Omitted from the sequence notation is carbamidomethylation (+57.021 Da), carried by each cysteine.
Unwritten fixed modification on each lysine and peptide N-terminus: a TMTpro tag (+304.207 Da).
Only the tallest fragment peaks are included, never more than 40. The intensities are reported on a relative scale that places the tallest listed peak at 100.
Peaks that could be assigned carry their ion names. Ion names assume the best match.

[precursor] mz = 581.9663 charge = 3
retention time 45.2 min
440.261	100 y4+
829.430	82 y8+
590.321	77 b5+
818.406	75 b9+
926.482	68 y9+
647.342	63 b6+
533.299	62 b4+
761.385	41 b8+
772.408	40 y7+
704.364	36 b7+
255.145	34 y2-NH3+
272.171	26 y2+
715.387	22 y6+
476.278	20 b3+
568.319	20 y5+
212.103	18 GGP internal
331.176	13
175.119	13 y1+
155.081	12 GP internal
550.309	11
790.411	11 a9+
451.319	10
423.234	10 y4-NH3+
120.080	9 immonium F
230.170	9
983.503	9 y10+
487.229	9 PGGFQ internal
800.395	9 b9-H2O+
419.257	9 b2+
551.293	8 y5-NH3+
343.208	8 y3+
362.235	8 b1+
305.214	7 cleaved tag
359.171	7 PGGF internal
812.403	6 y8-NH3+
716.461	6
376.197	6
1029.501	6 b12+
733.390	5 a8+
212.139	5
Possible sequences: {"GGGGGGGGGPGGFQPAPR": "firm, 99%"}
Mods: only the fixed ones | Precursor error: -0.1 ppm | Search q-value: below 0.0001 | Observed mass: 1742.877 Da

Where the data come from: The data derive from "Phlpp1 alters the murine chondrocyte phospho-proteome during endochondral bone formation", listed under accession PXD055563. The sample originates from Mus musculus. Conditions of this sample: material: chondrocytes; extract: total protein (unenriched); fraction: 09. Peptides were generated by digestion with trypsin. The measurements were made on Orbitrap Fusion Lumos.